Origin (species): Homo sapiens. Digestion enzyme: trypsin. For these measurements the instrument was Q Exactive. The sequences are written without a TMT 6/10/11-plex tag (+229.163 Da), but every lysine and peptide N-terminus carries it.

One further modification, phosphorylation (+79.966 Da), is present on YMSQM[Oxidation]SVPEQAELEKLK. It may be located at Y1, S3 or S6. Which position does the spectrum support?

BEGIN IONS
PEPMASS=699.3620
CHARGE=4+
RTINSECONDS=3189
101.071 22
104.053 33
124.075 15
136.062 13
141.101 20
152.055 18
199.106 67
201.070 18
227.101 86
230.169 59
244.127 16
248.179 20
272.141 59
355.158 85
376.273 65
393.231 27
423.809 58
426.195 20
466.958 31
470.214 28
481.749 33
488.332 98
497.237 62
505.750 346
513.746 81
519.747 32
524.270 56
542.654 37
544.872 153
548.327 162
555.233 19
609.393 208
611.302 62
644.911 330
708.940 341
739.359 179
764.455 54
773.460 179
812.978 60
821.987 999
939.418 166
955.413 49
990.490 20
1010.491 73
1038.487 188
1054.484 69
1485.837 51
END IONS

So it is S6: YMSQM[Oxidation]S[Phospho]VPEQAELEKLK. Localization to S6 is in line with b3 at 611.302 and b4 at 739.359; localization to S3 is not. Compatible with b2 at 524.270, b3 at 611.302 and b4 at 739.359: S6. Not compatible: Y1.

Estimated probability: 0.99
Fragment assignments:
821.987: y10++
708.940: y8++
644.911: y7++
609.393: y6++
739.359: b4
773.460: y9++
548.327: y10+++
544.872: y5++
488.332: y4++
227.101: int(PE)
355.158: int(PEQ)
1054.484: b7-H3PO4
199.106: int(PE-CO)
376.273: y1
611.302: b3
812.978: y10-H2O++
230.169: cleaved tag
423.809: y3++
524.270: b2
764.455: y9-H2O++
955.413: b6-H3PO4
104.053: imm. M
393.231: b1
101.071: imm. Q
426.195: int(PEQA)
555.233: int(PEQAE)